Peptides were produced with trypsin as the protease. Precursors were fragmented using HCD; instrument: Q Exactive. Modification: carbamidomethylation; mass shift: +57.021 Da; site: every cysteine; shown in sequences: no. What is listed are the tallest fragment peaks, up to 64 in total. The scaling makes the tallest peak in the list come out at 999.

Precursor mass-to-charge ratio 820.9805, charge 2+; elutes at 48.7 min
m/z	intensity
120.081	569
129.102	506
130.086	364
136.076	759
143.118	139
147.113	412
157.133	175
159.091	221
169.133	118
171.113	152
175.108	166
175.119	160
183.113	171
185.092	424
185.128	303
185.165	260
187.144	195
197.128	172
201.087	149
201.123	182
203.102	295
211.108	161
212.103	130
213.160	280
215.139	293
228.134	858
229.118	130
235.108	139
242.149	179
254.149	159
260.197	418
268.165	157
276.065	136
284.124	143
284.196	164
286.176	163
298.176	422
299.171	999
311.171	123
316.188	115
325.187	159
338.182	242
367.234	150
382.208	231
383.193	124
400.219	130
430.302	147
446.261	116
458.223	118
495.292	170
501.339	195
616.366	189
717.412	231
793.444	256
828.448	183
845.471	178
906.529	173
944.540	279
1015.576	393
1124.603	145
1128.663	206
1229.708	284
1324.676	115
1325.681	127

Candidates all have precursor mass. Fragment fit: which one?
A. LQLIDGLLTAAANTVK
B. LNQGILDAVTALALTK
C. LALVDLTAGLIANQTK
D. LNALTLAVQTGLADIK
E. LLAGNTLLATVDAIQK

LNALTLAVQTGLADIK, candidate D. The b and y ions that match come to 2 for A, 2 for B, 2 for C, 12 for D and 2 for E.

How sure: 99%
Explained peaks: y1-H2O (129.102) | y1-NH3 (130.086) | y1 (147.113) | b2-NH3 (211.108) | b2 (228.134) | int(GLA) (242.149) | y2 (260.197) | int(ALT-H2O) (268.165) | int(LAV) (284.196) | int(ALT) (286.176) | b3 (299.171) | int(NALT) (400.219) | y4 (446.261) | b5-H2O (495.292) | y6 (616.366) | y7 (717.412) | y8-NH3 (828.448) | y8 (845.471) | y9 (944.540) | y10 (1015.576) | y11 (1128.663) | y12 (1229.708)
Likely interfering peptide: TTLAESM(+15.99)LFEAGIIK, charge 2, m/z 820.44; its peaks: b2 (203.102) | b3 (316.188) | y4 (430.302) | y5 (501.339) | y10 (1124.603) | y12 (1324.676)